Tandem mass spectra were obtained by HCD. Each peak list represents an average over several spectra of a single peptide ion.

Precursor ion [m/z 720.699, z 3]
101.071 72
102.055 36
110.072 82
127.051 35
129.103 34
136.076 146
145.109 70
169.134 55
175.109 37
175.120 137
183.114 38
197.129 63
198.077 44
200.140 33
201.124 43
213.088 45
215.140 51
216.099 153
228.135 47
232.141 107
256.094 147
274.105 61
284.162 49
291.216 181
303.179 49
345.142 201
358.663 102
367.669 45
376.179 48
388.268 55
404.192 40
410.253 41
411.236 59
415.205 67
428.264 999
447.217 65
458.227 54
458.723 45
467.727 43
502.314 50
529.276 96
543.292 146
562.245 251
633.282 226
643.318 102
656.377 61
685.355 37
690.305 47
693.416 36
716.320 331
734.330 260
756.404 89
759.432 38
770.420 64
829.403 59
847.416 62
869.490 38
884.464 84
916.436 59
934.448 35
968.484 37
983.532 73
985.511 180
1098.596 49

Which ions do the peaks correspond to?
175.12 -> y1+, 232.14 -> y2+, 428.26 -> y4+, 543.29 -> y5+, 656.38 -> y6+, 770.42 -> y7+, 884.46 -> y8+, 985.51 -> y9+, 1098.60 -> y10+, 376.18 -> b2+, 447.22 -> b3+, 562.25 -> b4+, 633.28 -> b5+, 734.33 -> b6+, 847.42 -> b7+, 934.45 -> b8+, 410.25 -> y4-H2O+, 411.24 -> y4-NH3+, 968.48 -> y9-NH3+, 716.32 -> b6-H2O+, 829.40 -> b7-H2O+, 916.44 -> b8-H2O+, 169.13 -> internal PV-CO, 183.11 -> internal LS-H2O, 197.13 -> internal PV, 200.14 -> internal NI-CO, 201.12 -> internal LS, 213.09 -> internal DP, 215.14 -> internal TL, 216.10 -> internal SQ, 228.14 -> internal NI, 101.07 -> Q immonium, 145.11 -> cleaved tag

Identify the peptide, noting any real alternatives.
(itraq4)-AC(cam)ADATLSQITNNIDPVGR (prob. 99%)

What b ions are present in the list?
b2, b3, b4, b5, b6, b7 and b8.

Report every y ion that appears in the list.
y1, y2, y4, y5, y6, y7, y8, y9 and y10.